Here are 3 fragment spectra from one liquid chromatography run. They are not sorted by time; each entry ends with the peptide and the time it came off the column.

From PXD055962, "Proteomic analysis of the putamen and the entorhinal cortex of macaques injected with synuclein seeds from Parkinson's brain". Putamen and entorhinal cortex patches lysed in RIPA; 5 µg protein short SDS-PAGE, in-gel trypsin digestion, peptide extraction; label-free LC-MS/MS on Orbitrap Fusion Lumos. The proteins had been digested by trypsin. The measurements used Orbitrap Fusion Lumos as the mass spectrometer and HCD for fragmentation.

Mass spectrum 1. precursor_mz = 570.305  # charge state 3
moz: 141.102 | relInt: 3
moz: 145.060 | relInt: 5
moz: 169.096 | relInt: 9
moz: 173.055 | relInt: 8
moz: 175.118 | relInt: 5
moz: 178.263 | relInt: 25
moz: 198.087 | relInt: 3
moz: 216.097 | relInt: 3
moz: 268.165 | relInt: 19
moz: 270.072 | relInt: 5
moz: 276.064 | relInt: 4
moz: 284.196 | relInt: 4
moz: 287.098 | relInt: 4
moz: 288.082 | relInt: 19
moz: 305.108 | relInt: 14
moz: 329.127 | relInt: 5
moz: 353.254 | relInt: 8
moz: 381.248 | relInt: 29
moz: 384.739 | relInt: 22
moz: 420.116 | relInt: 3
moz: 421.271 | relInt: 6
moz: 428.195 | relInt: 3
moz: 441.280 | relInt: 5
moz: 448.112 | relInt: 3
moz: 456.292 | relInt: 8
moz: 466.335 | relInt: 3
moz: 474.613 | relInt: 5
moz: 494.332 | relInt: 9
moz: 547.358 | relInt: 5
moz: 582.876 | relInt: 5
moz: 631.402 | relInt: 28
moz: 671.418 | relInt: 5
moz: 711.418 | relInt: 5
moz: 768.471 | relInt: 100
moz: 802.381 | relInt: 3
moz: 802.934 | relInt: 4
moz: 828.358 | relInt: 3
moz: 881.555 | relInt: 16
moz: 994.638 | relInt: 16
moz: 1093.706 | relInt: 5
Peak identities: int PA-CO (141.10), a2 (145.06), int PA (169.10), b2 (173.06), y1 (175.12), int PAV (268.17), b3-H2O (270.07), int DC[+57.0215] (276.06), int AVL (284.20), b3 (288.08), int C[+57.0215]PA (329.13), int PAVL (381.25), y7^2 (384.74), a4 (420.12), int C[+57.0215]PAV (428.20), y8^2 (441.28), b4 (448.11), y4 (456.29), y13^3 (474.61), int PAVLI (494.33), y10^2 (547.36), y11^2 (582.88), y12^2 (631.40), y6 (671.42), y13^2 (711.42), y7 (768.47), b8 (828.36), y8 (881.56), y9 (994.64), y10 (1093.71)
Sequence: DGDC[+57.0215]PAVLIPSKPLAR, 99%
Elution time: 51.0 minutes

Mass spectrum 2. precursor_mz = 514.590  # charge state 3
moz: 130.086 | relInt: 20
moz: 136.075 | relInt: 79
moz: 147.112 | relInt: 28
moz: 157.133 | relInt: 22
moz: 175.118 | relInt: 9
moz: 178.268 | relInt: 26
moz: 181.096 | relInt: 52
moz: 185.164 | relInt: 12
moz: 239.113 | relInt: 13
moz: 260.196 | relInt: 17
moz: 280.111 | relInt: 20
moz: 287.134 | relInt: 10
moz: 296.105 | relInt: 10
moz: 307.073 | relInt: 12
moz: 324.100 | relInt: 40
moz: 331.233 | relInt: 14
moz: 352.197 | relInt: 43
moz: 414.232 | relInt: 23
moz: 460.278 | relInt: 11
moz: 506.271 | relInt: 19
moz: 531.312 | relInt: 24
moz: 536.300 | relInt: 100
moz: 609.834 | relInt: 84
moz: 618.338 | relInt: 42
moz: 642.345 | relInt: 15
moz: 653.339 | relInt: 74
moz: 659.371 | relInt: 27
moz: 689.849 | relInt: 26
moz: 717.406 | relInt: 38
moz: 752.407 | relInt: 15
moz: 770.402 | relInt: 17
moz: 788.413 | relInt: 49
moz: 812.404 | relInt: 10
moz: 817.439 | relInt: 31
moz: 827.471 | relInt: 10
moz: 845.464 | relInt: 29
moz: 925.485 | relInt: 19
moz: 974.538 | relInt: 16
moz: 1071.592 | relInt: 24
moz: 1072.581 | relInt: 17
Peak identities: y1-NH3 (130.09), immonium Y (136.08), y1 (147.11), y2 (260.20), a2 (296.11), b2 (324.10), y3 (331.23), y10^2 (536.30), y11^2 (609.83), y12^2 (689.85), y8 (827.47), y9 (974.54), y10 (1071.59)
Sequence: YC[+57.0215]FPFGRPEGALK, 98%
Probable co-eluting peptide: THLPGFVEQAEALK, charge 3, m/z 513.94; its peaks: b2 (239.11), b3 (352.20), y4 (460.28), b5 (506.27), y5 (531.31), b6 (653.34), y6 (659.37), b7 (752.41), y7 (788.41)
Elution time: 50.7 minutes

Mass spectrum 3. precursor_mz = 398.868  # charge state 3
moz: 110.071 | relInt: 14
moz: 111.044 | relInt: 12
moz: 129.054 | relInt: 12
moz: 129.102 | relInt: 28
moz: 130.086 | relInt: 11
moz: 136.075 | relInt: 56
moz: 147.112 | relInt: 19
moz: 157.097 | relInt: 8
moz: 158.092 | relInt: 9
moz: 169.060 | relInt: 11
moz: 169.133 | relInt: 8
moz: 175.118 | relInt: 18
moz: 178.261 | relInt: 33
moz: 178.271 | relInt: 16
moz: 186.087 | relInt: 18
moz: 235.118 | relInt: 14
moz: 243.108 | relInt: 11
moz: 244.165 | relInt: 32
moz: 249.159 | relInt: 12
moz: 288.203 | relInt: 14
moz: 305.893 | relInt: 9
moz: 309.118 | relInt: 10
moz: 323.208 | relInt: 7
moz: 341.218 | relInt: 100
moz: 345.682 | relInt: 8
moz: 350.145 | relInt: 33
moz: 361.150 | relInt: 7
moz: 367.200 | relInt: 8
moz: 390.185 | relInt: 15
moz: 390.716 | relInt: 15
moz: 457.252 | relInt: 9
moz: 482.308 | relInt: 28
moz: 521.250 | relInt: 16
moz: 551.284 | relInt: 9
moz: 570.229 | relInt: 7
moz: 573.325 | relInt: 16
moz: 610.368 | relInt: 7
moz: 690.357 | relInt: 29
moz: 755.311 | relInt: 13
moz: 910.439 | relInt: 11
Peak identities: immonium H (110.07), a2 (129.10), y1-NH3 (130.09), immonium Y (136.08), y1 (147.11), b2 (157.10), int GQ-CO (158.09), int GQ (186.09), int PH (235.12), int GQG (243.11), y2 (244.17), y3-H2O (323.21), y3 (341.22), y6^2 (345.68), int PHD (350.15), y6 (690.36), y8 (910.44)
Sequence: VGQGYPHDPPK, 99%
Elution time: 20.4 minutes